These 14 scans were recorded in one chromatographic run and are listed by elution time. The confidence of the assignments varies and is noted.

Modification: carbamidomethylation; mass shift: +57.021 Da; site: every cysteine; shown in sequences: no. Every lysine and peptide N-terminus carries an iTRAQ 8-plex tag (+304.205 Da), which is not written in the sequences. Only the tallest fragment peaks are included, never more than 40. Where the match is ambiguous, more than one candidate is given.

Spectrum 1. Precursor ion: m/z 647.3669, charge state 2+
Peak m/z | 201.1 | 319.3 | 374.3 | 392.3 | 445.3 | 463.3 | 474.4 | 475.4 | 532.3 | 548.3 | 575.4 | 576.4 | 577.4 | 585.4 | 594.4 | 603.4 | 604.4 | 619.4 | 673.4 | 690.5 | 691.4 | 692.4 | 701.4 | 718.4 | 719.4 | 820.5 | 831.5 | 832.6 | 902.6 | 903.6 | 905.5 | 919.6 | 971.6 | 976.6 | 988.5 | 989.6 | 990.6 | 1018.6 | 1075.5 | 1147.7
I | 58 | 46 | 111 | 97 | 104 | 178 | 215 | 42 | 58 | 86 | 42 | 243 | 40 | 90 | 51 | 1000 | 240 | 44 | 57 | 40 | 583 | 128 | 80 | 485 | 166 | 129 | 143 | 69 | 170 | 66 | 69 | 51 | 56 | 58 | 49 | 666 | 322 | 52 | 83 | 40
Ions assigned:
- 392.3: b1
- 445.3: b2-H2O
- 463.3: b2
- 474.4: y4
- 475.4: y4 M+1
- 548.3: a3
- 576.4: b3
- 577.4: b3 M+1
- 585.4: y5-H2O
- 603.4: y5
- 604.4: y5 M+1
- 673.4: b4-H2O
- 691.4: b4
- 692.4: b4 M+1
- 701.4: y6-NH3
- 718.4: y6
- 719.4: y6 M+1
- 820.5: b5
- 831.5: y7
- 832.6: y7 M+1
- 902.6: y8
- 903.6: y8 M+1
- 919.6: b6
- 1018.6: b7
Rank 1: SAIN(+0.98)EVVTR, confident, 99%
Stretches of unproven order: T8-R9

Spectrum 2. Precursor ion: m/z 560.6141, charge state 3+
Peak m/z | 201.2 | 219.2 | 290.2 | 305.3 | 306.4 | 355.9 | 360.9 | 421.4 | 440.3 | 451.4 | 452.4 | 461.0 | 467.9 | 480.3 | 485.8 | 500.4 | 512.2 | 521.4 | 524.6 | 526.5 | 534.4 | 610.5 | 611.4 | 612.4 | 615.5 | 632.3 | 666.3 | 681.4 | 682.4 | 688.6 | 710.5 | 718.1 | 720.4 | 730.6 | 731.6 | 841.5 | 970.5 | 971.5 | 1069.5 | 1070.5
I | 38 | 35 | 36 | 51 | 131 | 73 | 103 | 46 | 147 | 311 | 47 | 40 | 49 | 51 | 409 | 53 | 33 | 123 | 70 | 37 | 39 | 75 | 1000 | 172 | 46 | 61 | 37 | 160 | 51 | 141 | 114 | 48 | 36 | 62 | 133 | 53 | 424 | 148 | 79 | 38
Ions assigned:
- 306.4: y2++
- 355.9: y3++
- 421.4: b5++
- 451.4: y1
- 452.4: y1 M+1
- 485.8: b6++
- 500.4: y5++
- 526.5: b7-H2O++
- 534.4: b3
- 611.4: y2
- 612.4: y2 M+1
- 615.5: b8++
- 681.4: b4
- 682.4: b4 M+1
- 710.5: y3
- 841.5: b5
- 970.5: b6
- 971.5: b6 M+1
- 1069.5: b7
- 1070.5: b7 M+1
Rank 1: N(+0.98)GGFCEVCK, fairly confident, 95%
From protein: Prosaposin (Psap, P10960)
Stretches of unproven order: N1-G3

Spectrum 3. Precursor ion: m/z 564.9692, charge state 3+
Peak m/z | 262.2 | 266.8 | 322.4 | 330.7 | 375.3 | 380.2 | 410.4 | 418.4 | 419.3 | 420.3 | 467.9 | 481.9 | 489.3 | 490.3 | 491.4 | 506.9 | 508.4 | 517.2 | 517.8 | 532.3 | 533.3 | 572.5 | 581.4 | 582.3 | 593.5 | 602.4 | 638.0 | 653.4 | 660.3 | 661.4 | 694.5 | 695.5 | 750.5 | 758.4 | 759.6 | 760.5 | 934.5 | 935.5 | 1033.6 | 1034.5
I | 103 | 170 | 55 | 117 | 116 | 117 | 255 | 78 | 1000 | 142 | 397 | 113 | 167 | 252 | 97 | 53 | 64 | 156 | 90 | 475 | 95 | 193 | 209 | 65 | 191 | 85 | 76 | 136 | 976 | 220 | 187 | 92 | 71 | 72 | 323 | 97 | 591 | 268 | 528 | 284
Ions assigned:
- 262.2: y2
- 266.8: b2++
- 375.3: y3
- 410.4: y7++
- 419.3: b1
- 420.3: b1 M+1
- 467.9: y8++
- 490.3: y4
- 491.4: y4 M+1
- 508.4: y9-H2O++
- 517.2: y9++
- 532.3: b2
- 533.3: b2 M+1
- 572.5: y10-H2O++
- 581.4: y10++
- 593.5: b8-H2O++
- 602.4: b8++
- 638.0: y11++
- 653.4: y5
- 750.5: y6
- 759.6: b4
- 760.5: b4 M+1
- 934.5: y8
- 935.5: y8 M+1
- 1033.6: y9
- 1034.5: y9 M+1
Rank 1: NIQVDS(-18.01)PYDISR, leaning, 65%; NIQVD(-18.01)SPYDISR, doubtful, 25%
From protein: Dolichyl-diphosphooligosaccharide--protein glycosyltransferase subunit 1 (Rpn1, P07153)

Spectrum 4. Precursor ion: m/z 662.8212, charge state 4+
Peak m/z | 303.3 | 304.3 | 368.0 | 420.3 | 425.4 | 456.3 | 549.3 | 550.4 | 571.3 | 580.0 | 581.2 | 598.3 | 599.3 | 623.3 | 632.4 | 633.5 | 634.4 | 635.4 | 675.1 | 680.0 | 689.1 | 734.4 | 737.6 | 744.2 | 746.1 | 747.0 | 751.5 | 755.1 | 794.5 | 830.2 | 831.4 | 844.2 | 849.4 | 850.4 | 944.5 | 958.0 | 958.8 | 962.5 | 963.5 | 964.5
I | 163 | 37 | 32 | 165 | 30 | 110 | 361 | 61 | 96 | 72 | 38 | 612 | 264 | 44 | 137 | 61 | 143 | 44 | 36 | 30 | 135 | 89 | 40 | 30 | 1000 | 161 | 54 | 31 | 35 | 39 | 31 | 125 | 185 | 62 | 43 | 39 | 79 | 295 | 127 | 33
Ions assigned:
- 420.3: b1
- 456.3: y4
- 571.3: y5
- 580.0: y10++
- 632.4: b9++
- 680.0: b10-H2O++
- 689.1: b10++
- 734.4: y6
- 746.1: b11++
- 751.5: b4
- 794.5: b12++
- 844.2: b13++
- 849.4: y7
- 850.4: y7 M+1
- 944.5: y8-H2O
- 958.0: b15++
- 962.5: y8
- 963.5: y8 M+1
Rank 1: DSFD(-18.01)DRGPSLNPVLDYDHGSR, doubtful, 25%; DS(-18.01)FDDRGPSLNPVLDYDHGSR, doubtful, 25%; DSFDDRGPS(-18.01)LNPVLDYDHGSR, doubtful, 20%; D(-18.01)SFDDRGPSLNPVLDYDHGSR, doubtful, 10%; something unlisted, doubtful, 20%

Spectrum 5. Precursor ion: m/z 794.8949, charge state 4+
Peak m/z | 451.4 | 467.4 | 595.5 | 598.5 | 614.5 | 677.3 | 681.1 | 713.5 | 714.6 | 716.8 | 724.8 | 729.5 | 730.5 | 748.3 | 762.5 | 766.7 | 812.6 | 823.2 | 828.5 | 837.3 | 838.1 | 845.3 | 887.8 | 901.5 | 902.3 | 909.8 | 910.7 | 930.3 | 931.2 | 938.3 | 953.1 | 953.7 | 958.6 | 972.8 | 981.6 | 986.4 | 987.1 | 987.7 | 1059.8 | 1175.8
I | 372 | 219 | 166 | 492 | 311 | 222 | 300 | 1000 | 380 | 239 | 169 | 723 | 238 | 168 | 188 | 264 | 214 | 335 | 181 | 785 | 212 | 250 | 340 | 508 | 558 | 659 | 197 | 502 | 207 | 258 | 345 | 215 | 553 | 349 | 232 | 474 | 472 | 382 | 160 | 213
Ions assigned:
- 451.4: y1
- 598.5: y2
- 681.1: b10++
- 713.5: y3
- 714.6: y3 M+1
- 716.8: b11++
- 812.6: y4
- 837.3: b13++
- 901.5: b14++
- 930.3: b15++
- 986.4: b16++
Rank 1: TVLSANADHM(+15.99)AQIEGLM(+31.99)DDVDFK, doubtful, 30%; TVLSANADH(+15.99)MAQIEGLM(+31.99)DDVDFK, doubtful, 5%; something unlisted, leaning, 65%

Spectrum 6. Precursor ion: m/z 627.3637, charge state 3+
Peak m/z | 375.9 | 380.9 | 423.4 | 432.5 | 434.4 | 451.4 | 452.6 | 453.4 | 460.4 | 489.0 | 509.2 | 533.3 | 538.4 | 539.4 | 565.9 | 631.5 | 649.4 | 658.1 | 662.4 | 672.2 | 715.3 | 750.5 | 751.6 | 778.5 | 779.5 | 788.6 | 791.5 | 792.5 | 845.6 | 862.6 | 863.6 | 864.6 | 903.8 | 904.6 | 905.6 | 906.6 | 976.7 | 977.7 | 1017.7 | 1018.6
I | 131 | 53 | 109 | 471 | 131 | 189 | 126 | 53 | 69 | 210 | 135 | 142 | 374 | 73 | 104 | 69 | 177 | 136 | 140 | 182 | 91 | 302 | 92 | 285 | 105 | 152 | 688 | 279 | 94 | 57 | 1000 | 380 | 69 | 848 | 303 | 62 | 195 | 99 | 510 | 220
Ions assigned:
- 375.9: y4++
- 423.4: y5-H2O++
- 432.5: y5++
- 434.4: b1
- 451.4: y1
- 489.0: y6++
- 533.3: b2
- 538.4: y2
- 539.4: y2 M+1
- 565.9: b7++
- 631.5: y3-H2O
- 649.4: y3
- 662.4: b3
- 672.2: b9++
- 750.5: y4
- 751.6: y4 M+1
- 791.5: b4
- 792.5: b4 M+1
- 845.6: y5-H2O
- 863.6: y5
- 864.6: y5 M+1
- 904.6: b5
- 905.6: b5 M+1
- 976.7: y6
- 977.7: y6 M+1
- 1017.7: b6
- 1018.6: b6 M+1
Rank 1: EVEELILTE(-18.01)SK, leaning, 75%; EVEELILT(-18.01)ESK, doubtful, 10%
From protein: Apoptosis inhibitor 5 (Api5, B1WC49)

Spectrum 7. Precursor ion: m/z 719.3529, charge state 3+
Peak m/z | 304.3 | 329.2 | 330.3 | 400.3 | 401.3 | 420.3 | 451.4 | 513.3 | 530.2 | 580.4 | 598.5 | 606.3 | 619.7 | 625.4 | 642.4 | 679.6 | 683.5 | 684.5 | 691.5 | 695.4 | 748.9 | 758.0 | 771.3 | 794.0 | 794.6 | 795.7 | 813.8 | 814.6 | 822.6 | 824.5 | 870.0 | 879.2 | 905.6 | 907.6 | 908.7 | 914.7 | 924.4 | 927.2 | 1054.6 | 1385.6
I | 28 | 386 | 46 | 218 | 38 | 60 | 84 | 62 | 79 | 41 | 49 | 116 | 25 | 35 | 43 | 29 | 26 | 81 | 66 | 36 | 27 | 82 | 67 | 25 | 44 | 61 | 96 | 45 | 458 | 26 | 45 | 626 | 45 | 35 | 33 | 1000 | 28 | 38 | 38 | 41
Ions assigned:
- 329.2: y3
- 400.3: y4
- 401.3: y4 M+1
- 513.3: y5
- 642.4: y6
- 684.5: b9-H2O++
- 748.9: b10-H2O++
- 758.0: b10++
- 771.3: y7
- 813.8: b11-H2O++ or b11-NH3++
- 822.6: b11++
- 870.0: b12-H2O++
- 879.2: b12++
- 905.6: b13-H2O++
- 914.7: b13++
- 1385.6: b9
Rank 1: SLGW(+31.99)VEM(+15.99)TEEELAPGR, doubtful, 25%; something unlisted, leaning, 75%

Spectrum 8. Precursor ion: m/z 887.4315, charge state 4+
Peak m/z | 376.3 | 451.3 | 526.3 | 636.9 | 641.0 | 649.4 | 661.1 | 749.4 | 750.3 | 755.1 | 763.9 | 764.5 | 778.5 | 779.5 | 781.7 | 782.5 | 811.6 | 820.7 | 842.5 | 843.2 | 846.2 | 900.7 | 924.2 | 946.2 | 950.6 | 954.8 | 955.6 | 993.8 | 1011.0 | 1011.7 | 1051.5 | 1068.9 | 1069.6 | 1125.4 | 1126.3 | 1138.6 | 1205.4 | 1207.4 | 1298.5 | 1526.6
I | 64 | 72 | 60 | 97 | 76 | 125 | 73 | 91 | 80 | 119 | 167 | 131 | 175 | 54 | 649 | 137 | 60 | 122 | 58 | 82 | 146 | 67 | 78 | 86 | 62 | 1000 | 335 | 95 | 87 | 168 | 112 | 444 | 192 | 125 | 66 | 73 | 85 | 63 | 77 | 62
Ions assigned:
- 376.3: b1
- 451.3: y1
- 526.3: b7++
- 636.9: y13+++
- 649.4: b3
- 763.9: b11++
- 778.5: b4
- 779.5: b4 M+1
- 781.7: y10++
- 811.6: b12-H2O++
- 820.7: b12++
- 846.2: y11++
- 900.7: b13++
- 950.6: b6
- 954.8: y13++
- 993.8: b15++
- 1011.0: y14++
- 1051.5: b7
- 1068.9: y15++
- 1125.4: y16++
- 1138.6: b8
- 1205.4: y17++
- 1298.5: b9
- 1526.6: b11
Rank 1: ACIEN(+0.98)GTSCIDICGEPQFLELM(+15.99)HVK, leaning, 70%; ACIEN(+0.98)GTSCIDICGEP(+15.99)QFLELMHVK, doubtful, 15%; ACIEN(+0.98)GTSCIDICGEPQFLELMH(+15.99)VK, doubtful, 5%
From protein: Saccharopine dehydrogenase-like oxidoreductase (Sccpdh, Q6AY30)

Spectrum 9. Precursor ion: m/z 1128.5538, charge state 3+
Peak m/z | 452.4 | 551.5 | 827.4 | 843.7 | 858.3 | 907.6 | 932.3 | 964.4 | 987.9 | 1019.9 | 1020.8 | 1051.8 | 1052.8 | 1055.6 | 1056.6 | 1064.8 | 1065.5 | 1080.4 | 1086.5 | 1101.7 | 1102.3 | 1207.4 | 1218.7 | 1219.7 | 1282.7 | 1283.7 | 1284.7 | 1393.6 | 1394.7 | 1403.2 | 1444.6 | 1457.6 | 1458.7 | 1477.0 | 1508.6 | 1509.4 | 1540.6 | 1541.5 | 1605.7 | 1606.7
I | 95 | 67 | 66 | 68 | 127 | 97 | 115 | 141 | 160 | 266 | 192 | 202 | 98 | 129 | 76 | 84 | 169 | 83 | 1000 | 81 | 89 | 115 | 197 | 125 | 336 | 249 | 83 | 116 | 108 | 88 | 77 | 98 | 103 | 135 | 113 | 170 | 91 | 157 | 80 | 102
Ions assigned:
- 452.4: b1
- 551.5: b2
- 827.4: b4
- 858.3: b10++
- 964.4: b12++
- 1051.8: y14++
- 1086.5: y8
- 1207.4: b16++
- 1282.7: b9
- 1283.7: b9 M+1
- 1457.6: y11
- 1605.7: b22++
Rank 1: FVM(+15.99)EGGLLDKPDNCPDM(+31.99)LFELMR, doubtful, 20%; FVM(+15.99)EGGLLDKPDNCPDMLFELM(+31.99)R, doubtful, 15%; something unlisted, leaning, 65%

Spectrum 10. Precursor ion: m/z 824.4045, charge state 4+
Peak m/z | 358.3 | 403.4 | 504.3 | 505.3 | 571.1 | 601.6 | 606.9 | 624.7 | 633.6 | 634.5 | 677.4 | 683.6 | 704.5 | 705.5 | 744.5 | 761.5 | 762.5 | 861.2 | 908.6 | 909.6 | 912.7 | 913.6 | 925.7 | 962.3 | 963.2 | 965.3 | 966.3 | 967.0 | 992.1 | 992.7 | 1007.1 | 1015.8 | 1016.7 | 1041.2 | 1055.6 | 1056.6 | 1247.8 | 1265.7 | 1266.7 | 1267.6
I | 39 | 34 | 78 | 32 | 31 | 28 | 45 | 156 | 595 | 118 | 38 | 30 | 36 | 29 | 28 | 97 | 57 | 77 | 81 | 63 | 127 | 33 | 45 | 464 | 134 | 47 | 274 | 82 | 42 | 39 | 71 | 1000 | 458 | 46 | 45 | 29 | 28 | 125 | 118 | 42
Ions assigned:
- 403.4: y3
- 504.3: y4
- 505.3: y4 M+1
- 633.6: y11++
- 704.5: y6
- 744.5: y7-NH3
- 761.5: y7
- 762.5: y7 M+1
- 861.2: b12++
- 908.6: y8
- 925.7: y16++
- 966.3: b14++
- 1015.8: b15++
- 1055.6: y9
- 1056.6: y9 M+1
- 1247.8: y11-H2O
- 1265.7: y11
- 1266.7: y11 M+1
Rank 1: DISVLQCH(+15.99)GDCDPLVPLM(+15.99)FGSLTVER, doubtful, 25%; DISVLQCHGDCDP(+15.99)LVPLM(+15.99)FGSLTVER, doubtful, 5%; something unlisted, leaning, 70%

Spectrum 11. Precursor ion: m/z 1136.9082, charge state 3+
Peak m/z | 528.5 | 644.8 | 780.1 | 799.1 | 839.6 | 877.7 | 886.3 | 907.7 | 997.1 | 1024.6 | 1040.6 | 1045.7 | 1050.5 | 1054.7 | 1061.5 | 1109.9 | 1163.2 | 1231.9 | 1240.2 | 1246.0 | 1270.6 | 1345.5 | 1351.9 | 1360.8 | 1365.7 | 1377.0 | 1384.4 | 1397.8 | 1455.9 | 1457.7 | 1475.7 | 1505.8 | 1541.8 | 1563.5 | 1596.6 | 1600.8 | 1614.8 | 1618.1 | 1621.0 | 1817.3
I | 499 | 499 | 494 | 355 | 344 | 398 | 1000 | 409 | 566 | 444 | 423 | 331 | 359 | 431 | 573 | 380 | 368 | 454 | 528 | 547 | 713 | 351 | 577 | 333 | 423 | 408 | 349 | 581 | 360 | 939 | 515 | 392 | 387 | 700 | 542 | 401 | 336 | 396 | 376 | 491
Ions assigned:
- 644.8: y6
- 780.1: y15++
- 886.3: y17++
- 1054.7: b7
- 1351.9: b10
- 1360.8: y13
- 1457.7: y14
- 1618.1: b29++
- 1621.0: b13-H2O
Rank 1: M(+31.99)GVEAVMALLEGTPDTPACVVSLSGNQAVR, doubtful, 20%; MGVEAVM(+31.99)ALLEGTPDTPACVVSLSGNQAVR, doubtful, 20%; something unlisted, tentative, 60%

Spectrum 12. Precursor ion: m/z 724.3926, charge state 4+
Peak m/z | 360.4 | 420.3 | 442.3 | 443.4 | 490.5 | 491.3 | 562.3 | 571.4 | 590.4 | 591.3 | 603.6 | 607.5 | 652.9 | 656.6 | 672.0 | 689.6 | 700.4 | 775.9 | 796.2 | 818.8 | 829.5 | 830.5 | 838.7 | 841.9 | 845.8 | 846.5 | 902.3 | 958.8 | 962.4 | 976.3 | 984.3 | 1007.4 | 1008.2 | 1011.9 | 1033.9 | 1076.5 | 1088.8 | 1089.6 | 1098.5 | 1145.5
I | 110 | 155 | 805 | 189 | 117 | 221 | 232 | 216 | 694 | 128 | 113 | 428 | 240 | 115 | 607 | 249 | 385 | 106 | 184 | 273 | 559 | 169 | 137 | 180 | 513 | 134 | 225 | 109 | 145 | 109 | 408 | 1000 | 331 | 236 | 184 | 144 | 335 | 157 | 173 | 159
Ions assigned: no assignments
Rank 1: no reliable match

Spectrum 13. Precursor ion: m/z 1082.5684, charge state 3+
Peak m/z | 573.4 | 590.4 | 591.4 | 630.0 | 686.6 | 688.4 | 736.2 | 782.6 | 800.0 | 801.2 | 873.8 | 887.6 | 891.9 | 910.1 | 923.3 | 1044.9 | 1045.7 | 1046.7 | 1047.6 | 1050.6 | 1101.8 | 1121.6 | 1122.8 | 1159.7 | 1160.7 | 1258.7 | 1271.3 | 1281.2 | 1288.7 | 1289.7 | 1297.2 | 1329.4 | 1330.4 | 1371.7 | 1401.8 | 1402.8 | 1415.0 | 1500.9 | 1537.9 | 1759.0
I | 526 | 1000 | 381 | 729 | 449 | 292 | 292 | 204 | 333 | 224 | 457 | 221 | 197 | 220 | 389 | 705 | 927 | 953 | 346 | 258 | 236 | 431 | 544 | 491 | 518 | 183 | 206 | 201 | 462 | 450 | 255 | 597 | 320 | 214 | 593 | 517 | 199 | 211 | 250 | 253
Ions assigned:
- 573.4: y5
- 590.4: b3
- 591.4: b3 M+1
- 630.0: b9++
- 686.6: b10++
- 688.4: y6
- 736.2: b11++
- 800.0: b12++
- 873.8: b13++
- 887.6: b6
- 923.3: b14++
- 1045.7: y9
- 1050.6: b7
- 1121.6: b8
- 1159.7: y10
- 1258.7: b9
- 1288.7: y11
- 1289.7: y11 M+1
- 1371.7: b10
- 1401.8: y12
- 1402.8: y12 M+1
- 1415.0: y25++
- 1500.9: y13
- 1759.0: y15-NH3
Rank 1: LGDPAEYAHLVQM(+15.99)VIENPFLN(+0.98)GEVIR, confident, 98%
From protein: 3-hydroxyacyl-CoA dehydrogenase type-2 (Hsd17b10, O70351)
Stretches of unproven order: G2-D3, P4-E6, P18-L20, G22-R26

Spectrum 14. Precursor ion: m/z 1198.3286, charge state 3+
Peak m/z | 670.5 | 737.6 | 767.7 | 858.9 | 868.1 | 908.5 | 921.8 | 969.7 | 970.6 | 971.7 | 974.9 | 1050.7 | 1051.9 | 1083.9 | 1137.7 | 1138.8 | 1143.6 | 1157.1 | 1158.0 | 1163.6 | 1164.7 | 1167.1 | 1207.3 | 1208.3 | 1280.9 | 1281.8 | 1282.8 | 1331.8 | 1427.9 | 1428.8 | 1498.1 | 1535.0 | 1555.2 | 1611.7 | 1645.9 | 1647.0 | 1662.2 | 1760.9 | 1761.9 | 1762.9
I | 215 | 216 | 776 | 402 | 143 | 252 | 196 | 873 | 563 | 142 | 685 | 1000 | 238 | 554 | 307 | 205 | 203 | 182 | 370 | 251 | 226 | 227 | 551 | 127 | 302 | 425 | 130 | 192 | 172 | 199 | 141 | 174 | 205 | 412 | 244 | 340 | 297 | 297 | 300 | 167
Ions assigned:
- 670.5: y6
- 737.6: b1
- 767.7: b9++
- 921.8: b3
- 969.7: y9
- 970.6: y9 M+1
- 974.9: b13++
- 1050.7: b4
- 1051.9: b4 M+1
- 1083.9: b14++
- 1157.1: b15++
- 1280.9: y12
- 1331.8: b7
- 1427.9: y13
- 1428.8: y26++
- 1498.1: b22++
- 1645.9: y14
- 1647.0: b10
- 1760.9: y15
- 1761.9: y15 M+1
Rank 1: KALEPALSDISVDW(+31.99)FVPDAVEALLTPR, fairly confident, 90%
From protein: von Willebrand factor A domain containing 5B2 (Vwa5b2, D4A7U5)
Stretches of unproven order: A2-L3, P5-L7, S8-D9, S11-V12, V16-D18, A19-E21, L23-R27

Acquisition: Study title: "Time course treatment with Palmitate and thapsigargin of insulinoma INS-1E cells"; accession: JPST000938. Sample species: Rattus rattus. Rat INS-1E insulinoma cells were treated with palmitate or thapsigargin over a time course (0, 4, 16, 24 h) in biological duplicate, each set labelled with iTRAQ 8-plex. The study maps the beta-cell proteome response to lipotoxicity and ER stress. Proteins digested, iTRAQ 8-plex labelled, pooled, fractionated by liquid chromatography (fractions each run separately), analysed by LC-MS/MS on LTQ Orbitrap Velos. Experimental condition: material: INS-1E insulinoma cells; strain: INS-1E. The enzyme used for digestion was trypsin. Recorded with CID fragmentation (instrument: LTQ Orbitrap Velos). Expect fragment mass errors of up to 0.5 m/z.